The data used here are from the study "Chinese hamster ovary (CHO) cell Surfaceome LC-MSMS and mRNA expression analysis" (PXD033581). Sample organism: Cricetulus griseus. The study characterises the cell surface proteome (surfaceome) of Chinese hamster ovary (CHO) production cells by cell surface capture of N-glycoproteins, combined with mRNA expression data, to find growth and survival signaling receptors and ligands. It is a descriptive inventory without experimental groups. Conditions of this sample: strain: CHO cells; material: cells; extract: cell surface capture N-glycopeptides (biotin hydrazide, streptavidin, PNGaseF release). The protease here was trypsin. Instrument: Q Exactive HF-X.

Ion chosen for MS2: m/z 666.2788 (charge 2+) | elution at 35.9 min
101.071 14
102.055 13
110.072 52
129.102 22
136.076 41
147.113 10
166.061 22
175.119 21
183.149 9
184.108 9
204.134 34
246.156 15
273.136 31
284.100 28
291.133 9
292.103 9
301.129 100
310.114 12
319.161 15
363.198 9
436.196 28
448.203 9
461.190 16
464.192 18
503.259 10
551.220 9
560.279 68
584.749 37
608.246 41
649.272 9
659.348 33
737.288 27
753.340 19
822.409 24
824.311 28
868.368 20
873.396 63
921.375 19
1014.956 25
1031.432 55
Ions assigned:
147.113: y1 +K
204.134: y2 +G
319.161: y3 +D
448.203: y4 +E
753.340: y7 +GTF
868.368: y8 +N[+0.9840]
1031.432: y9 +Y
584.749: y10++ +H
301.129: b2 +YH
464.192: b3 +Y
737.288: b6 +N[+0.9840]GT
129.102: y1-H2O
310.114: b5-NH3++
273.136: a2
436.196: a3
102.055: E immonium
110.072: H immonium
136.076: Y immonium
Sequence: YHYN[+0.9840]GTFEDGK [0.99]
Calculated mass: 1330.5466 Da | Cleavages seen: 9 of 10 | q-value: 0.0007 | Precursor neutral mass: 1330.543 Da